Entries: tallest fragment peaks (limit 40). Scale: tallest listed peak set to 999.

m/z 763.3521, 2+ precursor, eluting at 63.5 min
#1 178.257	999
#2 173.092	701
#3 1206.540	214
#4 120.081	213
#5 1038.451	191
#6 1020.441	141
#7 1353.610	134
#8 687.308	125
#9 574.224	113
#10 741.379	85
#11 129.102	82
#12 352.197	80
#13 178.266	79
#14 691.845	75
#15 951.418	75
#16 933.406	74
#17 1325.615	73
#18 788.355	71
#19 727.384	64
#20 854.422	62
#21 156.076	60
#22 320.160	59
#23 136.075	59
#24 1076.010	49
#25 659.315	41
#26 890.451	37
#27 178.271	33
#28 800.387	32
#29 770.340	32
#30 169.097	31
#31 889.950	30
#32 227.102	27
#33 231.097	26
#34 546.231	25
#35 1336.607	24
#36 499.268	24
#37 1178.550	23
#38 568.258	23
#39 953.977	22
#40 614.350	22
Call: DGTYHITYSPAFPG [99%]
Molecular formula: C71H96N16O22
Calculated monoisotopic mass: 1524.6885 Da
Matched intensity: 58%
Cleavages seen: 8 of 13
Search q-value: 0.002
Precursor neutral mass: 1524.690 Da
Marked peaks:
* 120.081 = Imm-F
* 136.075 = Imm-Y
* 169.097 = internal-PA
* 173.092 = y(2)
* 320.160 = y(3)
* 352.197 = internal-HIT
* 546.231 = a(5)
* 568.258 = b(10) 2+
* 574.224 = b(5)
* 659.315 = a(6)
* 687.308 = b(6)
* 770.340 = b(7)-H2O
* 788.355 = b(7)
* 933.406 = b(8)-H2O
* 951.418 = b(8)
* 1020.441 = b(9)-H2O
* 1038.451 = b(9)
* 1178.550 = a(11)
* 1206.540 = b(11)
* 1325.615 = a(12)
* 1353.610 = b(12)

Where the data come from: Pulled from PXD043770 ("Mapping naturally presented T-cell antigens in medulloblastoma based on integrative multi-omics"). The material is from Homo sapiens. Recorded for this sample: material: brain tumor tissue; clinical group: medulloblastoma; extract: HLA class II immunoprecipitation (Tü39 and L243). Keep in mind that nobody digested this sample with a protease before measuring it. Precursors were fragmented using HCD; instrument: Orbitrap Fusion Lumos.